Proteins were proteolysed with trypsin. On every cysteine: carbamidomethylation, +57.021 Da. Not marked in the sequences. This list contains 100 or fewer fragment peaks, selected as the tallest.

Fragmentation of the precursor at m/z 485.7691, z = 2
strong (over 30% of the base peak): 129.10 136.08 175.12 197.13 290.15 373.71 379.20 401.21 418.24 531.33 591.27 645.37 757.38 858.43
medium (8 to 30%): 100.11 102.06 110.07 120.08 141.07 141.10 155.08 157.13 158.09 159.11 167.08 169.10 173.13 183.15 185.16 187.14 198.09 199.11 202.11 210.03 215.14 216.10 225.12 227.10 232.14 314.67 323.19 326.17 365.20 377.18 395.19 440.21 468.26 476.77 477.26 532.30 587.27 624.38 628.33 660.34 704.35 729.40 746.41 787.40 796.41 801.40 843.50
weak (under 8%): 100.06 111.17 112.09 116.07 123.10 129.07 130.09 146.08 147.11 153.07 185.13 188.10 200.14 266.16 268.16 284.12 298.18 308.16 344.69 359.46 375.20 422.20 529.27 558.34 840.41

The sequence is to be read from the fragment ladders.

Precursor neutral mass is 969.524 Da (m/z 485.7691, charge state 2+).

In the y series, reading runs from the C-terminus and begins at water plus a proton (19.018):
y1 175.12: +156.10 = R
y2 290.15: +115.03 = D
y3 418.24: +128.09 = K
y4 531.33: +113.09 = L/I
y5 645.37: +114.04 = N
y6 746.41: +101.04 = T
Final y -> MH+: 224.12 = a stretch of undetermined residues

Series: b; read from: N-terminus; start: a proton (1.007):
b? 225.12: +224.11 = a stretch of undetermined residues
b? 326.17: +101.05 = T
b? 440.21: +114.04 = N
b? 796.41: +356.20 = a stretch of undetermined residues
Taking water and the last b ion from MH+ leaves 156.11 = R

Together the steps give [224.11 Da]TNLKDR, with each open stretch written as its mass. Leu and Ile weigh the same, so both are written L.

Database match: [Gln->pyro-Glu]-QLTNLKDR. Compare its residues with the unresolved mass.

224.11: [Gln->pyro-Glu]-QL, 224.116 by calculation
The peptide's calculated mass is 969.524 Da.

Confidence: almost certain
Fragment ions: 175.12 (y(1)), 290.15 (y(2)), 418.24 (y(3)), 531.33 (y(4)), 266.16 (y(4)(2+)), 645.37 (y(5)), 323.19 (y(5)(2+)), 746.41 (y(6)), 373.71 (y(6)(2+)), 225.12 (b(2)), 326.17 (b(3)), 440.21 (b(4)), 796.41 (b(7)), 158.09 (y(1)-NH3), 401.21 (y(3)-NH3), 628.33 (y(5)-NH3), 314.67 (y(5)-NH3(2+)), 365.20 (y(6)-NH3(2+)), 308.16 (b(3)-H2O), 422.20 (b(4)-H2O), 197.13 (a(2)), 476.77 (parent-H2O(2+)), 477.26 (parent-NH3(2+)), 187.14 (int. LT-CO), 188.10 (int. TN-CO), 198.09 (int. TN-H2O), 215.14 (int. LT), 216.10 (int. TN), 112.09 (imm R-NH3)